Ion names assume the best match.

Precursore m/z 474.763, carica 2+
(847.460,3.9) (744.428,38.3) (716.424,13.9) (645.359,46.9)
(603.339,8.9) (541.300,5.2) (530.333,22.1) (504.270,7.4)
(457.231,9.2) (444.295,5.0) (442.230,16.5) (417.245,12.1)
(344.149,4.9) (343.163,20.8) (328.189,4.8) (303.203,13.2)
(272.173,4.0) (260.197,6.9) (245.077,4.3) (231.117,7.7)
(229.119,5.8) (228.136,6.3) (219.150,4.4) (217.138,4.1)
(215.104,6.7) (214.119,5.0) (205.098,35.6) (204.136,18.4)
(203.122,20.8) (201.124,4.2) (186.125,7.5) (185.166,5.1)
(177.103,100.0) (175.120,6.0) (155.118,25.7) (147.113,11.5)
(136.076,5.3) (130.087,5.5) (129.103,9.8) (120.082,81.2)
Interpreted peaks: y1 +K (147.113), y2 +G (204.136), y3 +V (303.203), y4 +N (417.245), y5 +L (530.333), y6 +D (645.359), y7 +V (744.428), b2 +GF (205.098), y1-H2O (129.103), y1-NH3 (130.087), y2-H2O (186.125), a2 (177.103), int(DL-CO) (201.124), int(NV) (214.119), int(VD) (215.104), int(LN) (228.136), int(DL) (229.119), int(VDL) (328.189), int(DLN) (343.163), int(VDLN) (442.230), Imm-F (120.082)
Peptide call: GFVDLNVGK
Posterior probability: 0.99
Mods: none | Molecular formula: C43H69N11O13 | Intensity explained: 76% | Bond coverage: 7 of 8 | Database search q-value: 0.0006 | Stretches of unproven order: G1-F2

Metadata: Sampled organism(s): Arabidopsis thaliana. The sample: strain: Col-0; genotype: wild type; material: seedlings (cotyledons); treatment: none (no lincomycin); time: 6 days after sowing; extract: soluble protein fraction. Proteins were cut into peptides with trypsin. Measurements were performed with Q Exactive as the instrument.